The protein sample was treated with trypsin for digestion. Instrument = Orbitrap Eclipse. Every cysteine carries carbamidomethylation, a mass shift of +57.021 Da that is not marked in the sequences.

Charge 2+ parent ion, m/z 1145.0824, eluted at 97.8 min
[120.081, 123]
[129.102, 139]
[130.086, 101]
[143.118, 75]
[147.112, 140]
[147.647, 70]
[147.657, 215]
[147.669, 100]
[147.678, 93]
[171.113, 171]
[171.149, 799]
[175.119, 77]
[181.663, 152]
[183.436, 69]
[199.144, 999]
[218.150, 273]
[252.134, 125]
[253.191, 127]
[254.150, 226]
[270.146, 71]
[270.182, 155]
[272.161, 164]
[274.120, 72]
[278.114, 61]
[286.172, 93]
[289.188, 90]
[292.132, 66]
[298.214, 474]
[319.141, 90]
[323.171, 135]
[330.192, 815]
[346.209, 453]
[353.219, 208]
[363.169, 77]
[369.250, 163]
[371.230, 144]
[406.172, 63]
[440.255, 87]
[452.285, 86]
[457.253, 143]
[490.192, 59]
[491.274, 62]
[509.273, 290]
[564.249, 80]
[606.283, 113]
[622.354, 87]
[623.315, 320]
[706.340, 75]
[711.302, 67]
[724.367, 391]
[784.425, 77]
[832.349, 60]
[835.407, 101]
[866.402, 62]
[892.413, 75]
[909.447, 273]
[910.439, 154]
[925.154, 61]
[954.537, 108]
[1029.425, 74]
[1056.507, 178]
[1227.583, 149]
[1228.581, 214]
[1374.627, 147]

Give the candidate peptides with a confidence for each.
1) VVVATSTSGLFGNFGQTNYGAAK, 99%

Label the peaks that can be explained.
y1 at 147.11 | y2 at 218.15 | y3 at 289.19 | y4 at 346.21 | y5 at 509.27 | y6 at 623.32 | y7 at 724.37 | y9 at 909.45 | y10 at 1056.51 | y12 at 1227.58 | y13 at 1374.63 | y18^2+ at 910.44 | b2 at 199.14 | b3 at 298.21 | b4 at 369.25 | y1-18 at 129.10 | y1-17 at 130.09 | y3-17 at 272.16 | y6-17 at 606.28 | y8-17 at 835.41 | y9-17 at 892.41 | b5-18 at 452.29 | b9-18 at 784.43 | a2 at 171.15 | VA-28 internal at 143.12 | VA internal at 171.11 | VVA internal at 270.18 | NY internal at 278.11 | YGA internal at 292.13 | FGN internal at 319.14 | YGAA internal at 363.17 | VVAT internal at 371.23 | NYGA internal at 406.17 | immonium F at 120.08 | y12 isotope at 1228.58

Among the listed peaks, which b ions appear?
b2, b3 and b4.